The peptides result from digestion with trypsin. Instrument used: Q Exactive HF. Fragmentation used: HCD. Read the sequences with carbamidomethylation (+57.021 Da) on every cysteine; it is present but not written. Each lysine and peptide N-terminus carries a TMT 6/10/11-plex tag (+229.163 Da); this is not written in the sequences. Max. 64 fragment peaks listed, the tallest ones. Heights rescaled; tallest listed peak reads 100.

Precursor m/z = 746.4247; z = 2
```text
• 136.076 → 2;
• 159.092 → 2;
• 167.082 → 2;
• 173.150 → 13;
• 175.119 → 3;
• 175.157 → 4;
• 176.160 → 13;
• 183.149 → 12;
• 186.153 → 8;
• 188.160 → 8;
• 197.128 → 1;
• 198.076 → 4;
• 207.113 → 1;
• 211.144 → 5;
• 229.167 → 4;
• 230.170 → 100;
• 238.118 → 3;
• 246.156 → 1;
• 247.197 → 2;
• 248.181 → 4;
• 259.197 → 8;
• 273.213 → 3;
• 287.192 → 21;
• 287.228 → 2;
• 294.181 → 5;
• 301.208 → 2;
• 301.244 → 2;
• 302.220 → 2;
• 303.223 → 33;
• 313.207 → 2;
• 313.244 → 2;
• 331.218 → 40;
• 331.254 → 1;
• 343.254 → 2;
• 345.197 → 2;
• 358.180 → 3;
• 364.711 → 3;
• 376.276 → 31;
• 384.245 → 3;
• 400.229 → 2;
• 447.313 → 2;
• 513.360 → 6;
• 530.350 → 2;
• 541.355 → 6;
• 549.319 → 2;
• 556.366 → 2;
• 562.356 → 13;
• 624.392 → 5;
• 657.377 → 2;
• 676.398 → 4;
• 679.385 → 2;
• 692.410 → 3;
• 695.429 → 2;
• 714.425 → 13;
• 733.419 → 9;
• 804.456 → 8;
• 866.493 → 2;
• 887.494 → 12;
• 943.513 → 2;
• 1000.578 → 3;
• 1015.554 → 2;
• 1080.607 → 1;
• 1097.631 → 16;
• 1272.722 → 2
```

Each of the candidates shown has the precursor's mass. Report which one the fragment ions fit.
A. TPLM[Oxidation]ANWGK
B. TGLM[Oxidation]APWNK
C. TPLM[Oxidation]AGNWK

The peptide is TPLM[Oxidation]AGNWK (C). How many b and y ions match? 5 for A, 3 for B and 7 for C.

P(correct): 99%
Matched peaks: {"159.092": "imm W", "230.170": "tag ion", "303.223": "a1", "331.218": "b1", "358.180": "int. PLM[Oxidation]", "376.276": "y1", "513.360": "a3", "541.355": "b3", "562.356": "y2", "624.392": "b4-CH4SO", "676.398": "y3", "695.429": "b5-CH4SO", "714.425": "p-CH4SO^2+", "733.419": "y4", "804.456": "y5", "866.493": "b7-CH4SO", "887.494": "y6-CH4SO", "1000.578": "y7-CH4SO", "1097.631": "y8-CH4SO"}